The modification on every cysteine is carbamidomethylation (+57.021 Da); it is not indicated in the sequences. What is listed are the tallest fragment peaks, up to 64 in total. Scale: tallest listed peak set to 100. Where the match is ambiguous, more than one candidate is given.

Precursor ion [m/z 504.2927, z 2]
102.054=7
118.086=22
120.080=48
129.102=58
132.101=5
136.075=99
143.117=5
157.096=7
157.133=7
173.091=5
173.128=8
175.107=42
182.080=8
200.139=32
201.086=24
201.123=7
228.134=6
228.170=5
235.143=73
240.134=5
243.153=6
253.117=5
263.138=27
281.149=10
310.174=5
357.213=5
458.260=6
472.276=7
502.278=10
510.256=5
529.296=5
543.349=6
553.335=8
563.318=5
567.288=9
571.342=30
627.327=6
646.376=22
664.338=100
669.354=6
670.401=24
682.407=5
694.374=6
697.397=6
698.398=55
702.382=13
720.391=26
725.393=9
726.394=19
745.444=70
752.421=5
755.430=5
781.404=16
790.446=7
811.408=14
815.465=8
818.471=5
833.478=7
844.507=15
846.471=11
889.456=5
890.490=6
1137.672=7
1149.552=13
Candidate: YVVKETIGV
Confidence: 99%
Runners-up: none found
Modified residues: none; Chemical formula: C47H78N10O14; Precursor error: +0.9 ppm; Explained intensity: 42%; Source protein: Ribosomal protein S6 kinase alpha-1 (RPS6KA1, Q15418); Protein positions: 418-426; Order not shown by the fragments: K4-E5
Annotated peaks:
102.054=7 <Imm-E>
118.086=22 <y1>
120.080=48 <?>
129.102=58 <?>
132.101=5 <?>
136.075=99 <Imm-Y>
143.117=5 <?>
157.096=7 <y2-H2O>
157.133=7 <?>
173.091=5 <?>
173.128=8 <?>
175.107=42 <y2>
182.080=8 <?>
200.139=32 <?>
201.086=24 <?>
201.123=7 <?>
228.134=6 <?>
228.170=5 <?>
235.143=73 <a2>
240.134=5 <?>
243.153=6 <?>
253.117=5 <?>
263.138=27 <b2>
281.149=10 <?>
310.174=5 <b5++>
357.213=5 <int. VKE>
458.260=6 <int. VKET>
472.276=7 <int. KETI>
502.278=10 <?>
510.256=5 <?>
529.296=5 <?>
543.349=6 <?>
553.335=8 <?>
563.318=5 <?>
567.288=9 <?>
571.342=30 <?>
627.327=6 <?>
646.376=22 <y6>
664.338=100 <?>
669.354=6 <?>
670.401=24 <?>
682.407=5 <?>
694.374=6 <?>
697.397=6 <?>
698.398=55 <?>
702.382=13 <b6-H2O>
720.391=26 <b6>
725.393=9 <?>
726.394=19 <?>
745.444=70 <y7>
752.421=5 <?>
755.430=5 <?>
781.404=16 <?>
790.446=7 <?>
811.408=14 <?>
815.465=8 <b7-H2O>
818.471=5 <?>
833.478=7 <b7>
844.507=15 <y8>
846.471=11 <?>
889.456=5 <?>
890.490=6 <b8>
1137.672=7 <?>
1149.552=13 <?>

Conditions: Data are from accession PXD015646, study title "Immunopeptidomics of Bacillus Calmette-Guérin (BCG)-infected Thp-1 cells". The sample: organism: Homo sapiens infected with Mycobacterium bovis BCG; strain: THP-1; material: macrophage-like cells (PMA-differentiated); treatment: infection with BCG-GFP; extract: HLA class I-bound peptides (W6/32 immunoprecipitation); fraction: pooled odd HPLC fractions. The experiment did not involve protease digestion of the sample. For these measurements the instrument was Orbitrap Fusion Lumos.